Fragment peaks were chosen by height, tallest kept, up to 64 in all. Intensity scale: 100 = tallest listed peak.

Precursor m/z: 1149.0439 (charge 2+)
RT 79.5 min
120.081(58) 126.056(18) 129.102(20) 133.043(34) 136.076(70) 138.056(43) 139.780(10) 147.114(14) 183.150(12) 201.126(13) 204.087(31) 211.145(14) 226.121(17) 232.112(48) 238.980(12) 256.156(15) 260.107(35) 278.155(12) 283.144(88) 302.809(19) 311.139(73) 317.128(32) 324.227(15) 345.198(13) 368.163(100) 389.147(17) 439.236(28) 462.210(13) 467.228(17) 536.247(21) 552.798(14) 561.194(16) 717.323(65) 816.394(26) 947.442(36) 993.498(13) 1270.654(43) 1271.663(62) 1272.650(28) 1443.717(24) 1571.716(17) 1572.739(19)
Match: FYGVC[Carbamidomethyl]VEGDPLIMVFEYMK
Conf.: very strong, 99%
Close rivals: -
Mass error: +5.0 ppm
Bond coverage: 9 of 18
Neutral mass: 2296.073 Da
Order not shown by the fragments: F1-Y2, C5-D9, P10-I12, F15-Y17
Assigned peaks: 120.081 = imm(F); 129.102 = y1-H2O; 133.043 = imm(C(cam)); 136.076 = imm(Y); 147.114 = y1; 183.150 = PL-CO internal; 211.145 = PL internal; 232.112 = VC[Carbamidomethyl]-CO internal; 260.107 = VC[Carbamidomethyl] internal; 278.155 = y2; 283.144 = a2; 311.139 = b2; 317.128 = GVC[Carbamidomethyl] internal; 324.227 = PLI internal; 368.163 = b3; 389.147 = C[Carbamidomethyl]VE internal; 439.236 = a4; 467.228 = b4; 717.323 = y5; 816.394 = y6; 947.442 = y7; 1270.654 = y10; 1271.663 = y10 isotope

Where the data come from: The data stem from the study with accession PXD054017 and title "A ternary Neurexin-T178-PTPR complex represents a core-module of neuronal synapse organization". Species in the dataset: Mus musculus and Rattus norvegicus. Peptides were produced with trypsin as the protease. Fragmentation used: HCD.